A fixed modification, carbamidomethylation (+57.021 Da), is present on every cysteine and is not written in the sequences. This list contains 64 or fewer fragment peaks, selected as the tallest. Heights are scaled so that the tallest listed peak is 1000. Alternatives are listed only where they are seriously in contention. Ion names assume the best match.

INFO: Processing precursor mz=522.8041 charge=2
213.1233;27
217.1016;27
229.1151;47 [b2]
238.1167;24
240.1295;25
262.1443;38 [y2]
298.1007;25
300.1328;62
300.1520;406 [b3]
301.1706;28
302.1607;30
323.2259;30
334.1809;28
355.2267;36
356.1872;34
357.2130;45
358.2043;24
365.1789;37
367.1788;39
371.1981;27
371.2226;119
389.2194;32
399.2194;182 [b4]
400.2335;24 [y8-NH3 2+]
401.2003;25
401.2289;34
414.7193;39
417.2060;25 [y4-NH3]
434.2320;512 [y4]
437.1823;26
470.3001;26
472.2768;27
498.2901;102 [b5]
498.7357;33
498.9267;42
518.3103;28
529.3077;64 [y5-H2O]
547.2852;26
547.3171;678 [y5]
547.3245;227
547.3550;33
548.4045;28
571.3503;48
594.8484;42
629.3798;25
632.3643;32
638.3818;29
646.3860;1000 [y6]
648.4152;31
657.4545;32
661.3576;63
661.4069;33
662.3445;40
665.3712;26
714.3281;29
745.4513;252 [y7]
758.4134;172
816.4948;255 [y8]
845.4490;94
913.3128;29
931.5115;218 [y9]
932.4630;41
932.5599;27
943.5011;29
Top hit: LDAVVITASR
Est. probability: 0.99
Modified residues: none
Chemical formula: C45H81N13O15
Calculated mass: 1043.5975 Da
Precursor error: -3.7 ppm
Explained intensity: 64%
Bond coverage: 7 of 9
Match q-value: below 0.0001
Observed mass: 1043.594 Da
Termini: one end was not made by the enzyme

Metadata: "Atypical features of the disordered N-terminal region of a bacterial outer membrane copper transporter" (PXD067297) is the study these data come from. Organism of origin: Caulobacter vibrioides NA1000. Sample details: strain: NA1000; medium: PYE. The digesting enzyme was trypsin. Instrument for these spectra: timsTOF Pro.